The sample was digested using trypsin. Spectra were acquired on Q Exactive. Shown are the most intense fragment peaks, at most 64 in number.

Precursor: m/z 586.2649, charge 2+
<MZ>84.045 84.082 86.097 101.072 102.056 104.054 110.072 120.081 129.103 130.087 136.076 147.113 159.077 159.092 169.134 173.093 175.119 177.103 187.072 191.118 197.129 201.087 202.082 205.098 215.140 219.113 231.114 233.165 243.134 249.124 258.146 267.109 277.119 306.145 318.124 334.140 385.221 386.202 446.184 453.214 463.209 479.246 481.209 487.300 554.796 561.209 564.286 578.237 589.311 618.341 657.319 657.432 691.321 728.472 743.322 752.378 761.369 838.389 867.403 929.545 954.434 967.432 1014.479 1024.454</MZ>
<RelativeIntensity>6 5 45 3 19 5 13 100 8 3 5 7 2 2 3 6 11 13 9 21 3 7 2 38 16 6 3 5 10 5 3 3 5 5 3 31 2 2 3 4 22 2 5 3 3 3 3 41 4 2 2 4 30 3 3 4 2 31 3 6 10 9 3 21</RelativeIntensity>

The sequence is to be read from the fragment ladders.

A precursor at m/z 586.2649 with charge 2+ means a neutral mass of 1170.515 Da.

y ladder from the C-terminus, baseline water + proton = 19.018:
y1 175.119: +156.101 = R
y3 463.209: +288.090 = possibly C(+57.02) + Q (order not shown)
y4 578.237: +115.028 = D
y5 691.321: +113.084 = L/I
y6 838.389: +147.068 = F
y7 967.432: +129.043 = E
y8 1024.454: +57.022 = G
Beyond the last y ion, up to the whole peptide (MH+): 147.07 = F

From a start of one proton (1.007), the b ions read from the N-terminal end:
b2 205.098: +204.091 = possibly F + G (order not shown)
b3 334.140: +129.042 = E
b4 481.209: +147.069 = F

Putting the steps together: FGEFLD{288.090}R. This is not a full sequence. Each L may be isoleucine.

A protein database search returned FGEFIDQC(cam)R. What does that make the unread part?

The gap of 288.090 is QC(cam), calculated 288.089.
Its calculated mass is 1170.513 Da, and the precursor gives 1170.515.

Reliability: 99%
Peak assignments: 84.045 is imm E-H2O | 86.097 is imm L/I | 101.072 is imm Q | 102.056 is imm E | 120.081 is imm F | 159.077 is GE-CO internal | 175.119 is y1 | 177.103 is a2 | 187.072 is GE internal | 205.098 is b2 | 249.124 is EF-CO internal | 277.119 is EF internal | 306.145 is a3 | 318.124 is y2-NH3 | 334.140 is b3 | 446.184 is y3-NH3 | 453.214 is a4 | 463.209 is y3 | 481.209 is b4 | 561.209 is y4-NH3 | 578.237 is y4 | 691.321 is y5 | 838.389 is y6 | 967.432 is y7 | 1024.454 is y8